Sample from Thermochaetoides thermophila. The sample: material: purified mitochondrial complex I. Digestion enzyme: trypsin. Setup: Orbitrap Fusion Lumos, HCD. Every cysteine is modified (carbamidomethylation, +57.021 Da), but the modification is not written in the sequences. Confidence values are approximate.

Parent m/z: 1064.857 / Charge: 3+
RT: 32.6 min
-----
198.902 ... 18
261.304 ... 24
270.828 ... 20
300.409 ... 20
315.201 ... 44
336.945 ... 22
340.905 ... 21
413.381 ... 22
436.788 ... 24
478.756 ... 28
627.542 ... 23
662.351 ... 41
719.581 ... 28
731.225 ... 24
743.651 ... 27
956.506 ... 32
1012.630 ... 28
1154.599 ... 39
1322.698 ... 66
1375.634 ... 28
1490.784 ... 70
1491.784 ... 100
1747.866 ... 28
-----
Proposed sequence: STDGAATEAPAAPTSTTATPAPAPTPAAATTEPAK, probability 60%
Neutral mass: 3191.549 Da
Fragment ions: 315.201 y3 | 478.756 y10(2+) | 956.506 y10 | 1154.599 y12 | 1322.698 y14 | 1490.784 y16 | 1491.784 y16+i